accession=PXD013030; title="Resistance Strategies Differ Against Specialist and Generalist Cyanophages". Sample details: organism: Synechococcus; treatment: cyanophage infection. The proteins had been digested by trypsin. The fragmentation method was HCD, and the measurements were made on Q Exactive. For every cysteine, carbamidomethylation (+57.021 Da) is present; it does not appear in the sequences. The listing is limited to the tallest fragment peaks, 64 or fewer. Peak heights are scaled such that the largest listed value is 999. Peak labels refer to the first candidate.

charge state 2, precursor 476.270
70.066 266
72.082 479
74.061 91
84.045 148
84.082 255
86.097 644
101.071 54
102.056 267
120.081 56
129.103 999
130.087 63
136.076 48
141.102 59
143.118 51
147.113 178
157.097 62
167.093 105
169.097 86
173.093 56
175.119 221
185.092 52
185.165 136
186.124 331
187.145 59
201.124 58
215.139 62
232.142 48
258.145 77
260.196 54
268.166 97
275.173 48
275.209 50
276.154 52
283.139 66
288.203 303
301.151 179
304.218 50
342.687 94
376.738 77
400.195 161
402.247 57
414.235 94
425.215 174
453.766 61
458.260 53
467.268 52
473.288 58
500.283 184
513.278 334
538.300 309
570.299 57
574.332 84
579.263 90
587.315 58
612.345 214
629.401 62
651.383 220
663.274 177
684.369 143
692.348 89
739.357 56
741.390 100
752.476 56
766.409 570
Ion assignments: y1 175.119, y3 425.215, y4 538.300, y5 651.383, y6 766.409, b2 186.124, b3 301.151, b4 414.235, b2-NH3 169.097, b3-H2O 283.139, imm K-NH3 84.082, imm L/I 86.097, imm Y 136.076
Proposed sequence: GKDIIYSR
P(correct): 90%
Share of listed intensity explained: 33%; Cleavages seen: 5 of 7; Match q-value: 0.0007; Measured neutral mass: 950.525 Da; Order not fixed by the main ion series: G1-K2, Y6-S7
Another precursor seems to contribute: RQDLVEPSPQQK (3+, m/z 475.59): y1 147.113, y2 275.173, b3 400.195, y4 500.283, b4 513.278, y5 587.315, b5 612.345, y6 684.369, b6 741.390